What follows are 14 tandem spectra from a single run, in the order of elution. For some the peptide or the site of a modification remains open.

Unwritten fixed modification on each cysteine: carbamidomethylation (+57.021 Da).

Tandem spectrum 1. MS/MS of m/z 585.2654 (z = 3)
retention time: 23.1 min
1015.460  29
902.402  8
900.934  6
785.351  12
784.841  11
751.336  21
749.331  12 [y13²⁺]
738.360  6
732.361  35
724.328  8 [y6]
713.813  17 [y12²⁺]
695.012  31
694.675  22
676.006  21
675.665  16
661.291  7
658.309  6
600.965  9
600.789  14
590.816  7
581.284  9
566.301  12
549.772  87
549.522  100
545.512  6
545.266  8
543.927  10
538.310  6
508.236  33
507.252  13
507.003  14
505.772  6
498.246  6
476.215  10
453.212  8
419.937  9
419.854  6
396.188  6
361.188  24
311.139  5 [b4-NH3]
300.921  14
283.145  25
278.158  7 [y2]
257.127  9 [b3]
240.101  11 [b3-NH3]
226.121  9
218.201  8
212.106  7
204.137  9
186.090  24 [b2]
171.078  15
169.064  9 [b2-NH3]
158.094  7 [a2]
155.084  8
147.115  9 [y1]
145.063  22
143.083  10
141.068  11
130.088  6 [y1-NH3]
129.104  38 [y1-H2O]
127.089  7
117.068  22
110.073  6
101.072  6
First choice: ANAAENTDDKSTEEMK (0.90)
Bond coverage: 6 of 15

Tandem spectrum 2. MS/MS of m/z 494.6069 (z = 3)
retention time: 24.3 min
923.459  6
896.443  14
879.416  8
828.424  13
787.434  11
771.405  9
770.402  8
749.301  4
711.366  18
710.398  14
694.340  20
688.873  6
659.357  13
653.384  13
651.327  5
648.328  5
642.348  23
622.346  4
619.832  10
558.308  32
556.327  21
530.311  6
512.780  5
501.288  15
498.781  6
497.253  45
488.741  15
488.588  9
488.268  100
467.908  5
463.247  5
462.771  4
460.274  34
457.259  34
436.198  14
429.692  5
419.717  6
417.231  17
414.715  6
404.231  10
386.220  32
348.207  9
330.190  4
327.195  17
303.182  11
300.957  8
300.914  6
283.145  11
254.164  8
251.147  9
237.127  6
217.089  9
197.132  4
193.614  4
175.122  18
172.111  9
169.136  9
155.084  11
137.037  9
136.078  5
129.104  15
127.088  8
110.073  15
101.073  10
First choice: no confident match

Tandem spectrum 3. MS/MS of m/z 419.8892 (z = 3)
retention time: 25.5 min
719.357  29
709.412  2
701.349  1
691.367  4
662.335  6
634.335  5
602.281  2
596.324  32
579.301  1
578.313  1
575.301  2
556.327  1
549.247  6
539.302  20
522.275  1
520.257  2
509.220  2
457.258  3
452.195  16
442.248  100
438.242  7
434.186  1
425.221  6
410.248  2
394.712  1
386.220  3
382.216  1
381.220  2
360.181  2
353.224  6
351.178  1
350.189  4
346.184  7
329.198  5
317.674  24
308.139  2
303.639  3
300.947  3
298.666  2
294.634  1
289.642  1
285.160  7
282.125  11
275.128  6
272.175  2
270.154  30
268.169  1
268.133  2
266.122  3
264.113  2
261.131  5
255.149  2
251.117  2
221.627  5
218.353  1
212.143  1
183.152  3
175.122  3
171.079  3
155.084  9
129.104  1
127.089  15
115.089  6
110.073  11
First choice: not identified

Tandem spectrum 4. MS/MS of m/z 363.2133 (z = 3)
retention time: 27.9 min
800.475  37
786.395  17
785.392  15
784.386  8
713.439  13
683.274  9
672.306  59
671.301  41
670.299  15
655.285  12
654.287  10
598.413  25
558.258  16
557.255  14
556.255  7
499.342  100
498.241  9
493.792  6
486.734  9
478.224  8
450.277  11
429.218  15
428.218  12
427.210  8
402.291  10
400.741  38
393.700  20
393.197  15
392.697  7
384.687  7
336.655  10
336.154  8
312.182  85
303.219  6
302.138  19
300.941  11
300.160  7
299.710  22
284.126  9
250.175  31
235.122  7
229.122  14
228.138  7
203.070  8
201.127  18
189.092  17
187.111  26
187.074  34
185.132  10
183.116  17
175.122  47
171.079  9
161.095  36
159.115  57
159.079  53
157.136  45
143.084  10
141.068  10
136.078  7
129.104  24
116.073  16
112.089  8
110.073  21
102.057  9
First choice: no confident match

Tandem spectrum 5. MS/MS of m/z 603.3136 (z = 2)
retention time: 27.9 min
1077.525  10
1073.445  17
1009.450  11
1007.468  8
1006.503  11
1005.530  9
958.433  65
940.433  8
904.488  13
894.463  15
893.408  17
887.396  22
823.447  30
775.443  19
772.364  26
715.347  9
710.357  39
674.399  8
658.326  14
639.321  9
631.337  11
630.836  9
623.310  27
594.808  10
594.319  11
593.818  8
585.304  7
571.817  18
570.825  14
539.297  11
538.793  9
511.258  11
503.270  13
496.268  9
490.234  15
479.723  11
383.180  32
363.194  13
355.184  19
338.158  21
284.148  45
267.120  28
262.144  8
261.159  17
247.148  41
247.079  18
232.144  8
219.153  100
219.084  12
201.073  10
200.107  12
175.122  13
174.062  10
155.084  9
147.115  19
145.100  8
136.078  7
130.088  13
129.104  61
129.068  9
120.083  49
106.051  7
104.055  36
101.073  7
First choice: none found

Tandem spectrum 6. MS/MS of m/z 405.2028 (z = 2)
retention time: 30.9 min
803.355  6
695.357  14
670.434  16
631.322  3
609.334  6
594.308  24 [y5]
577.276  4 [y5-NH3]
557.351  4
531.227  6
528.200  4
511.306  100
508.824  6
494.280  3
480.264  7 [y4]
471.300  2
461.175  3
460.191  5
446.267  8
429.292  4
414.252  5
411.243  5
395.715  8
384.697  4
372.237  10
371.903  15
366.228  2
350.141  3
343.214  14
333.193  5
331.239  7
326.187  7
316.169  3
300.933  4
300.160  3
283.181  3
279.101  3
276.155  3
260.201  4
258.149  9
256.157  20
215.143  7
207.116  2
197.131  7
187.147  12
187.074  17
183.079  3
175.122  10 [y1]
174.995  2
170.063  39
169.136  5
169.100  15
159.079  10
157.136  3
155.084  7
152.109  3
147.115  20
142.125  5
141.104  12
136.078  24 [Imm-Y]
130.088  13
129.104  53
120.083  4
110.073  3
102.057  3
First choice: TNNAYAR (0.30)

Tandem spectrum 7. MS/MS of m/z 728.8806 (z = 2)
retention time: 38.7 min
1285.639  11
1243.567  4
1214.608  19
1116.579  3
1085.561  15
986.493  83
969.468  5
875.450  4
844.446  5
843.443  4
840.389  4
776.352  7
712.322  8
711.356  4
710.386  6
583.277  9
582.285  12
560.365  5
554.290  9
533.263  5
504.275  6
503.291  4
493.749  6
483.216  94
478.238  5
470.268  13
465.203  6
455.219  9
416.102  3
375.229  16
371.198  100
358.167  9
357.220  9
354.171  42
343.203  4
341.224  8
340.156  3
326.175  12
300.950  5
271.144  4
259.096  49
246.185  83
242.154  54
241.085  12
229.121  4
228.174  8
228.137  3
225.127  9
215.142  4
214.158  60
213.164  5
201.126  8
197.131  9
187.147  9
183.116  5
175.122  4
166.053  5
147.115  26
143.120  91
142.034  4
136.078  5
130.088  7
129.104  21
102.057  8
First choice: unknown

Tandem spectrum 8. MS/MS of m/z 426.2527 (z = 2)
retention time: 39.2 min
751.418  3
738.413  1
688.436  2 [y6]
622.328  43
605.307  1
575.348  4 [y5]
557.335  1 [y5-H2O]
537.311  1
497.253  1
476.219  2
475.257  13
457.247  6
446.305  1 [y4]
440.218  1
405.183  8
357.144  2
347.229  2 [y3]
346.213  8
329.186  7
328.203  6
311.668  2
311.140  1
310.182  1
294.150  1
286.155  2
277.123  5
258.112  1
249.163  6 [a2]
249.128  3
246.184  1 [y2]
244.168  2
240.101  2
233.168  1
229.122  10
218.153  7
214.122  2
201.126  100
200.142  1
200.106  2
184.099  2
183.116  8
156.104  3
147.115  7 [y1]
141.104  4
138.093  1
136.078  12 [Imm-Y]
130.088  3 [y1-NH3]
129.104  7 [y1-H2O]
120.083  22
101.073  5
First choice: YLEVTVK (0.90)
Bond coverage: 6 of 6

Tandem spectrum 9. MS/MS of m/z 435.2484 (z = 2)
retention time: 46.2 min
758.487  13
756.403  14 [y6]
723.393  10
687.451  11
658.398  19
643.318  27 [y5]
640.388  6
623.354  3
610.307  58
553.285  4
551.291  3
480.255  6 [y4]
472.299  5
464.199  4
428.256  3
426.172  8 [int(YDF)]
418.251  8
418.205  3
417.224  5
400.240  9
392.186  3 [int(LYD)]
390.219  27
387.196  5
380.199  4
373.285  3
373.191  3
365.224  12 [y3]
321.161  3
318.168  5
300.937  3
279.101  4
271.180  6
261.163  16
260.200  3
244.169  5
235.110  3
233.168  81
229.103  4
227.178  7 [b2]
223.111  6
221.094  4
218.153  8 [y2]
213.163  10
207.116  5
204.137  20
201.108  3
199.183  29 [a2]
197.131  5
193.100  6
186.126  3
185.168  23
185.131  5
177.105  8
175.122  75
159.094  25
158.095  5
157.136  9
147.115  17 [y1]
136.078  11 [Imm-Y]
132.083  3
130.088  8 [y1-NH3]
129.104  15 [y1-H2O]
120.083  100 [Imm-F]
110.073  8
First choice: ILYDFAK (0.95)
Bond coverage: 6 of 6 | Source protein: Large ribosomal subunit protein uL10 (rplJ, A0A1D2L463) | Position in protein: 97-103

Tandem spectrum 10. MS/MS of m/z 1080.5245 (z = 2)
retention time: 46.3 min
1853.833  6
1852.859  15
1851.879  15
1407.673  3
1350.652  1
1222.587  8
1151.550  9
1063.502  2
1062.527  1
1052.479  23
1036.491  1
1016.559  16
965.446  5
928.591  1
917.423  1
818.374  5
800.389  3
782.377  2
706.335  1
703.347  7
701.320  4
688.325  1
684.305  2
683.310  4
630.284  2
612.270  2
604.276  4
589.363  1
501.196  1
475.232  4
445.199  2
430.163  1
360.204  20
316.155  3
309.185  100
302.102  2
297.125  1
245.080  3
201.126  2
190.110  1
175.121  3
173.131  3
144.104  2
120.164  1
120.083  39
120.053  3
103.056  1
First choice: not identified

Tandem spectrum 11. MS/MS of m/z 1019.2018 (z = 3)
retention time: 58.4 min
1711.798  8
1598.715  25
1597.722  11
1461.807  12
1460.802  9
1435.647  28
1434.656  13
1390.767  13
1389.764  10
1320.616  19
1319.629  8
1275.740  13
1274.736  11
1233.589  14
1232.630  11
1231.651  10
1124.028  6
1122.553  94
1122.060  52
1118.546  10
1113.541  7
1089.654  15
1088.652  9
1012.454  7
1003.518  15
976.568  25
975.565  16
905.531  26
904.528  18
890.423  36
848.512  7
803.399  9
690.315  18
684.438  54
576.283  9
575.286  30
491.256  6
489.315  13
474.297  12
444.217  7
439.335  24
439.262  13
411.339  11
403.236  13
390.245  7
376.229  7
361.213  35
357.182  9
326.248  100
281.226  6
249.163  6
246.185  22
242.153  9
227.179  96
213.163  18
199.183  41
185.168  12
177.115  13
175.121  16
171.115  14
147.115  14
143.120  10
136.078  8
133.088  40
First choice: not identified

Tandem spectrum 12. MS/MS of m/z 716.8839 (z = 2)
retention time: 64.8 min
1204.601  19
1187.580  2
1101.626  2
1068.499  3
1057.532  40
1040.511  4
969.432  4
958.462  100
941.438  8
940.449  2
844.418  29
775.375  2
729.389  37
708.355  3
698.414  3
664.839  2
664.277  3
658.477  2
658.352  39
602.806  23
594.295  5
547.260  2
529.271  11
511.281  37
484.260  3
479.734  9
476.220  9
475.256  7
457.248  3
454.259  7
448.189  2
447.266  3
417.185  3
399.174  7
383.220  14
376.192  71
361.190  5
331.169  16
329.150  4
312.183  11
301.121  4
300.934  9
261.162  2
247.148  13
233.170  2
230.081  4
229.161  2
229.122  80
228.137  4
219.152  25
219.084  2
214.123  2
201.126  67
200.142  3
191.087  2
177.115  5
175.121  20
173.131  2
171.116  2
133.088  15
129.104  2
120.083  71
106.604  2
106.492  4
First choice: none found

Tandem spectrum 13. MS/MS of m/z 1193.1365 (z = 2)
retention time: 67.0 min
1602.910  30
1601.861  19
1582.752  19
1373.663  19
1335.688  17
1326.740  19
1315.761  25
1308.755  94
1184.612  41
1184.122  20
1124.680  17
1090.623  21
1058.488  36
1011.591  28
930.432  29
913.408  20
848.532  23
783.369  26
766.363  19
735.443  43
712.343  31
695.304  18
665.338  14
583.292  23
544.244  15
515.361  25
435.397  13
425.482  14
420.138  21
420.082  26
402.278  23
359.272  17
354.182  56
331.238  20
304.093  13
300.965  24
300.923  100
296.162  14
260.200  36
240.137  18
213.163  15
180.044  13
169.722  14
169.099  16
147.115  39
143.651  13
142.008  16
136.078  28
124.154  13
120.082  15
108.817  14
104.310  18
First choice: unknown

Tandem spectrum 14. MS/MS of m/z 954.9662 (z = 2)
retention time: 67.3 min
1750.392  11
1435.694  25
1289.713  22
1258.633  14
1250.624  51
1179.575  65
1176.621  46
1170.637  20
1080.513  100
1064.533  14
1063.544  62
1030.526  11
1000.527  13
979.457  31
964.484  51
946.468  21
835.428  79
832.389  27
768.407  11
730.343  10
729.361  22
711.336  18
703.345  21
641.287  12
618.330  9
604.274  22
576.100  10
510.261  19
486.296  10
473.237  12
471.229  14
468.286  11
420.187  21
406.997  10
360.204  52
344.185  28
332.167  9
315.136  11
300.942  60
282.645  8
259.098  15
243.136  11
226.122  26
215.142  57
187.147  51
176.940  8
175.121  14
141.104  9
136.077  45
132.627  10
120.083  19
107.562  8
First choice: no confident match

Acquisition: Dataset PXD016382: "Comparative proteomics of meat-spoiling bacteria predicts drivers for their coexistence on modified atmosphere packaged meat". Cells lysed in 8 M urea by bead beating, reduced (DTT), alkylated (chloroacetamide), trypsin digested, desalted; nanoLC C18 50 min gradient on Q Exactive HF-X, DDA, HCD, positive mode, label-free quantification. Conditions of this sample: material: bacterial cells; medium: meat simulation medium; time: exponential growth phase. Digestion enzyme: trypsin. Instrument: Q Exactive HF-X (fragmentation by HCD).